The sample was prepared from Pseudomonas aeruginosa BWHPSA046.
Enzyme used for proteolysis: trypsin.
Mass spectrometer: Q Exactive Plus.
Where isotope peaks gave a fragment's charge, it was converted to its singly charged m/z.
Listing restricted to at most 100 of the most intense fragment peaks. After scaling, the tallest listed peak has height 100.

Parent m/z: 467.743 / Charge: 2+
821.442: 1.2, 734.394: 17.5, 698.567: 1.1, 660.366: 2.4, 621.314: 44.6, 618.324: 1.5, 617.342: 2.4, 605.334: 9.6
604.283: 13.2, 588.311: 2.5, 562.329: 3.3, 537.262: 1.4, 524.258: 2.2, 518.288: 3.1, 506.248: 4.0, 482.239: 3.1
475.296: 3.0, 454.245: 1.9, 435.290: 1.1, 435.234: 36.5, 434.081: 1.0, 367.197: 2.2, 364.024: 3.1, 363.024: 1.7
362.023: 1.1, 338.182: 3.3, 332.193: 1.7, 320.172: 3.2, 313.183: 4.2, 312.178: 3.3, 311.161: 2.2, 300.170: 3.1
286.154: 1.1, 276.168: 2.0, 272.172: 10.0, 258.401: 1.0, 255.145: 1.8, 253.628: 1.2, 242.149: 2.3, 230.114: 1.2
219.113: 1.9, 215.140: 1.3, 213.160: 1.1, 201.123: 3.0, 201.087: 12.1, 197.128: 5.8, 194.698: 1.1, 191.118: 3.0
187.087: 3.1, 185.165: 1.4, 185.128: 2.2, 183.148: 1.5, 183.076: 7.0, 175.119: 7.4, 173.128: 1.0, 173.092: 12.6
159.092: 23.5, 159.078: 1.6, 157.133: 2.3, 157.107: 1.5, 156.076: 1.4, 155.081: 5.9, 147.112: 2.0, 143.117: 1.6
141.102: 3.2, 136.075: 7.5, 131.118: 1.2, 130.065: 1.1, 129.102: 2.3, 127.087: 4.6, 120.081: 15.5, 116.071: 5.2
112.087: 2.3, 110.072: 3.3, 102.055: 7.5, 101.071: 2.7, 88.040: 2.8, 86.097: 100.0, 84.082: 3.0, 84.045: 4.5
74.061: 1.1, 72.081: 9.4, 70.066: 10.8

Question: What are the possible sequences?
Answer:
  EALWYRP, 95%

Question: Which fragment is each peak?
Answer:
m/z 116.071: y1
m/z 272.172: y2
m/z 435.234: y3
m/z 621.314: y4
m/z 311.161: y4²⁺
m/z 734.394: y5
m/z 201.087: b2
m/z 255.145: y2-NH3
m/z 604.283: y4-NH3
m/z 183.076: b2-H2O
m/z 482.239: b4-H2O
m/z 102.055: a1
m/z 173.092: a2
m/z 157.133: AL-CO internal
m/z 185.128: AL internal
m/z 300.170: LW internal
m/z 320.172: YR internal
m/z 506.248: WYR internal
m/z 70.066: P immonium
m/z 84.045: E-H2O immonium
m/z 86.097: L/I immonium
m/z 112.087: R-NH3 immonium
m/z 136.075: Y immonium
m/z 159.092: W immonium